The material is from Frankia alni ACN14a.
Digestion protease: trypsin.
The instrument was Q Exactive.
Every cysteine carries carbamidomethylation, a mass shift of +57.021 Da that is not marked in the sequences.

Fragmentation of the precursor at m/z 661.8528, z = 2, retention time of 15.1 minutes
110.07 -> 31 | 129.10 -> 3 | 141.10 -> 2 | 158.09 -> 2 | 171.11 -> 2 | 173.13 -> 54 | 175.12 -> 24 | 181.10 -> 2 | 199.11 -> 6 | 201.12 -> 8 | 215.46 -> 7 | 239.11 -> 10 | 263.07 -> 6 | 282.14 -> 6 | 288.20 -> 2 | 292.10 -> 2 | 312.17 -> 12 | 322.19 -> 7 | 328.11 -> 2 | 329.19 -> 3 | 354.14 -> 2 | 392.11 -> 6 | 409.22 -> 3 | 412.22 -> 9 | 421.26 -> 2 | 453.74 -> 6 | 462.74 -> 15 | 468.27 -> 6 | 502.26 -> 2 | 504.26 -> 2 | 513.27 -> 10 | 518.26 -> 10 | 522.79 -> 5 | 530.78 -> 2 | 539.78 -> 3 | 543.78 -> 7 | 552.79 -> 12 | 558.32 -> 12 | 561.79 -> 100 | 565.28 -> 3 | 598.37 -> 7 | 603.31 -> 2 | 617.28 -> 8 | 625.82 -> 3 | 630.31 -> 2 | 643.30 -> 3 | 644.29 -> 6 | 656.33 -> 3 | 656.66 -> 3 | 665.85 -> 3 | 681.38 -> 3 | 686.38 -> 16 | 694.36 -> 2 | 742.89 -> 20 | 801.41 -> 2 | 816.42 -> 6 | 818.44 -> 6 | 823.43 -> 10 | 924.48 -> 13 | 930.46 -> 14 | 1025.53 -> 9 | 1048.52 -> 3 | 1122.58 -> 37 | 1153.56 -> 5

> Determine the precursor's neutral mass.
It comes to 1321.691 Da, via (m/z − 1.00728) × 2.

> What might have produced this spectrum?
TVPTTHQHVFR
Estimated probability: 99%

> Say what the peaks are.
y9 2+ 561.79, a2 173.13, y9 1122.58, imm(H) 110.07, y1 175.12, y5 686.38, y7 2+ 462.74, y7 924.48, y9-H2O 2+ 552.79, y4 558.32, y6 823.43, y8 2+ 513.27, y6 2+ 412.22, y8 1025.53, b2 201.12, y2 322.19, int PT 199.11, y7-H2O 2+ 453.74, int PTTHQ 565.28, int PT-H2O 181.10, y8-H2O 2+ 504.26, y3 421.26, y1-NH3 158.09, int PT-CO 171.11
Probably mixed in: HTDFPGPGKTEHNVVGHR, 3+, precursor 662.33. Ions: b2 239.11, b3 354.14, y4 468.27, y6 681.38, y7 818.44, y9 1048.52